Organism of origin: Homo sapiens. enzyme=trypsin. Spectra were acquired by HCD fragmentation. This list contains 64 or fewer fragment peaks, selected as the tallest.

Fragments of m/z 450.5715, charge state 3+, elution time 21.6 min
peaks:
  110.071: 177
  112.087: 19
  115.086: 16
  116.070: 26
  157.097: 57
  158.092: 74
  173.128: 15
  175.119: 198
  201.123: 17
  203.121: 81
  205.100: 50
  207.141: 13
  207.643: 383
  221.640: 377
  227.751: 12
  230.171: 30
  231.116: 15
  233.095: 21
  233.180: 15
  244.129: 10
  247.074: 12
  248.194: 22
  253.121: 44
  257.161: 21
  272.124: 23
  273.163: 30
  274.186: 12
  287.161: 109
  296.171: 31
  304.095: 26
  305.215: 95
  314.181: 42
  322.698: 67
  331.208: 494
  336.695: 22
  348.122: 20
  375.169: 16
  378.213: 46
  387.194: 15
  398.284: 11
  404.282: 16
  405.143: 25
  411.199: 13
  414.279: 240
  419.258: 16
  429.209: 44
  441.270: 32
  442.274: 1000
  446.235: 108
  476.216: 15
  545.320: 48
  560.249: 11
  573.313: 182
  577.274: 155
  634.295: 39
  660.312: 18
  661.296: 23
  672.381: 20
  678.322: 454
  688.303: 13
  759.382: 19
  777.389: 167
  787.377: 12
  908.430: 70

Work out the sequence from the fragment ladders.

The precursor, m/z 450.5715 with charge state 3+, has neutral mass 1348.693 Da.

The y ions, taken from the C-terminus, build up from water plus a proton (19.018):
y1 175.119: +156.101 = R
y2 274.186: +99.067 = V
y3 331.208: +57.022 = G
y4 446.235: +115.027 = D
y5 577.274: +131.039 = M
y6 678.322: +101.048 = T
y7 777.389: +99.067 = V
y8 908.430: +131.041 = M
Gap between the last y ion and the whole peptide (MH+): 441.27 = H with the terminal +304.21

Reading from the N-terminal end, the b series starts at a proton (1.007):
b1 442.274: +441.267 = H with the terminal +304.21
b2 573.313: +131.039 = M
b3 672.381: +99.068 = V

Answer: the peptide is (tmtpro)-HMVTMDGVR, with calculated mass 1348.692 Da.

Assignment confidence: firm, 99%
Interpreted peaks:
175.119,y1
274.186,y2
331.208,y3
446.235,y4
577.274,y5
678.322,y6
777.389,y7
908.430,y8
442.274,b1
221.640,b1++
573.313,b2
287.161,b2++
672.381,b3
336.695,b3++
158.092,y1-NH3
257.161,y2-NH3
314.181,y3-NH3
429.209,y4-NH3
560.249,y5-NH3
660.312,y6-H2O
661.296,y6-NH3
759.382,y7-H2O
378.213,b4-H2O++
414.279,a1
545.320,a2
157.097,int(GV)
173.128,int(VT-CO)
201.123,int(VT)
203.121,int(MV-CO)
205.100,int(TM-CO)
231.116,int(MV)
233.095,int(TM)
247.074,int(MD)
272.124,int(DGV)
304.095,int(MDG)
348.122,int(TMD)
405.143,int(TMDG)
110.071,immonium H
112.087,immonium R-NH3
305.215,cleaved tag